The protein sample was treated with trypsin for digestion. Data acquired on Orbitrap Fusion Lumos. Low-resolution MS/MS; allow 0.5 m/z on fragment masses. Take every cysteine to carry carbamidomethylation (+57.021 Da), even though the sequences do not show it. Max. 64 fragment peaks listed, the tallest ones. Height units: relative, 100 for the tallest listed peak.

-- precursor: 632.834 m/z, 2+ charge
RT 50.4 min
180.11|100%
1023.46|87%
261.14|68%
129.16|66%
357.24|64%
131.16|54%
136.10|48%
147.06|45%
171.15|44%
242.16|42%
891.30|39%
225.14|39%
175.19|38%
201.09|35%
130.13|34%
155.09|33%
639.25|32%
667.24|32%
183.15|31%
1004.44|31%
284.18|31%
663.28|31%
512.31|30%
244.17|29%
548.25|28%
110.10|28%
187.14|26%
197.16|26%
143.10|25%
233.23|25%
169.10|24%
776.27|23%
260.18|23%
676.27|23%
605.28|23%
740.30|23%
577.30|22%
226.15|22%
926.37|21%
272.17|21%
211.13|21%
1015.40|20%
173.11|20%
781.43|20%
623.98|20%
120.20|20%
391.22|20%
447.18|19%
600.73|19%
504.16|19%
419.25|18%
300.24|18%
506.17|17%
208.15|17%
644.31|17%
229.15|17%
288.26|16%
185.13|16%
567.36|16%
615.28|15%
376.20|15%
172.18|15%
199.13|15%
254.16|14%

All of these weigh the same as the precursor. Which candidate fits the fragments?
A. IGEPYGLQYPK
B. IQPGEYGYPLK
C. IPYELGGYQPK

B. Looking at matched b and y ions, we get 5 for A, 9 for B and 4 for C.

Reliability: secure, 99%
Matched peaks:
147.06  y1 +K
260.18  y2 +L
357.24  y3 +P
577.30  y5 +GY
740.30  y6 +Y
926.37  y8 +GE
1023.46  y9 +P
512.31  y9++
242.16  b2 +IQ
129.16  y1-H2O
225.14  b2-NH3
623.98  precursor-H2O++
136.10  Imm-Y